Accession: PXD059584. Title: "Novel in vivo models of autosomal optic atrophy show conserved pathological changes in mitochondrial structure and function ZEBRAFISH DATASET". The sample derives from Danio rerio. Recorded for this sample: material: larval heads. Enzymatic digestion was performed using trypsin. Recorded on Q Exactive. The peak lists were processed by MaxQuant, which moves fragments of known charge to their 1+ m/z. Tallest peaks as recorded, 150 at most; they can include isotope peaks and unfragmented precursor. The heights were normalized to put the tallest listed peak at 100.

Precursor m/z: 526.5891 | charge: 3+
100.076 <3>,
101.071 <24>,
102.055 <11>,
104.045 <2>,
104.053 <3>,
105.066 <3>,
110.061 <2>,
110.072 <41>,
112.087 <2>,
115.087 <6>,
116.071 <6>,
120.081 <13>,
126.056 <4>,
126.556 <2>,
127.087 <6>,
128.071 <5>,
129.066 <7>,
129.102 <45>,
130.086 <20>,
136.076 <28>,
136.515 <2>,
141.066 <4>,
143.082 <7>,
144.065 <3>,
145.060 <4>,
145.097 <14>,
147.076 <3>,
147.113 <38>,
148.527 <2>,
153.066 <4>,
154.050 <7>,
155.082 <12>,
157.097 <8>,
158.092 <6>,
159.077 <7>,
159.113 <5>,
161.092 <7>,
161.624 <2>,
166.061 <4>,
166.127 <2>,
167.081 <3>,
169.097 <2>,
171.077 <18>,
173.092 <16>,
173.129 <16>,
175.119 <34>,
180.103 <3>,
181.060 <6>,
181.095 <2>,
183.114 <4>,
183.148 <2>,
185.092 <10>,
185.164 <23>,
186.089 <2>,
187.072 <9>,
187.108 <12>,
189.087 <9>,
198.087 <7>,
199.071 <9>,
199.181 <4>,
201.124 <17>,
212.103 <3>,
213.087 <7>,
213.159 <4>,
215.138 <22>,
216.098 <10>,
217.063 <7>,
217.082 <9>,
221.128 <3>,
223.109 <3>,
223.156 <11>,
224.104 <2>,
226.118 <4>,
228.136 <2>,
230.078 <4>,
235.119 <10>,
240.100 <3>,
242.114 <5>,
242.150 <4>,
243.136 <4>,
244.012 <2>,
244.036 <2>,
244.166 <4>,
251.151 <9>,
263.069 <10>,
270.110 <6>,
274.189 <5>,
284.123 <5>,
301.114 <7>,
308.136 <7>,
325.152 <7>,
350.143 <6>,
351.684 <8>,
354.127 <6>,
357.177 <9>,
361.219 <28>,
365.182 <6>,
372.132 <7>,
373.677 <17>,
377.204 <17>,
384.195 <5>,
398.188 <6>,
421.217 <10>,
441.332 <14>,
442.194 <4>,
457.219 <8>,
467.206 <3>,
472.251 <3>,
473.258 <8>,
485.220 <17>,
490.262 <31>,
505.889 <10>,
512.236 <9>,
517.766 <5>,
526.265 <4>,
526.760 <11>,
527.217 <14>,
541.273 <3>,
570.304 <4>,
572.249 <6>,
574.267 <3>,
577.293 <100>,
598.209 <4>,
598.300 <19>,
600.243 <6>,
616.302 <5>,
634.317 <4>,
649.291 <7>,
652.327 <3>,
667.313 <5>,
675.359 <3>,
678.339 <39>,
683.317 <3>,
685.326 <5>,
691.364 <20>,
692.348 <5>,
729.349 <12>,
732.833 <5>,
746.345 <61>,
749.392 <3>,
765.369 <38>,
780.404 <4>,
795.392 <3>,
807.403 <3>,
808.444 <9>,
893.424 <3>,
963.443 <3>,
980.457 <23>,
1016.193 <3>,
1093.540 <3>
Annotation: 175.119 y(1) +R, 274.189 y(2) +V, 361.219 y(3) +S, 490.262 y(4) +E, 577.293 y(5) +S, 678.339 y(6) +T, 765.369 y(7) +S, 893.424 y(8) +Q, 980.457 y(9) +S, 1093.540 y(10) +I, 732.833 y(13)(2+) +SM(ox)H, 201.124 b(2) +LS, 485.220 b(4) +M(ox)H, 598.300 b(5) +I, 685.326 b(6) +S, 158.092 y(1)-NH3, 472.251 y(4)-H2O, 963.443 y(9)-NH3, 183.114 b(2)-H2O, 421.217 b(4)-CH4SO, 467.206 b(4)-H2O, 667.313 b(6)-H2O, 749.392 b(7)-CH4SO, 795.392 b(7)-H2O, 398.188 b(7)-H2O(2+), 442.194 b(8)-NH3(2+), 173.129 a(2), 457.219 a(4), 570.304 a(5), 372.132 int SM(ox)H, 101.071 Imm-Q, 102.055 Imm-E, 104.053 Imm-M, 110.072 Imm-H, 112.087 Imm-R-NH3
Peptide: LSM(ox)HISQSTSESVR
Confidence: almost certain, 99%
Modifications: oxidation on M3
Molecular formula: C63H108N20O25S
Calculated monoisotopic mass: 1576.7515 Da
Intensity explained: 37%
Protein: protein-arginine deiminase (padi2, A0A8M2BJD0)
Species: Danio rerio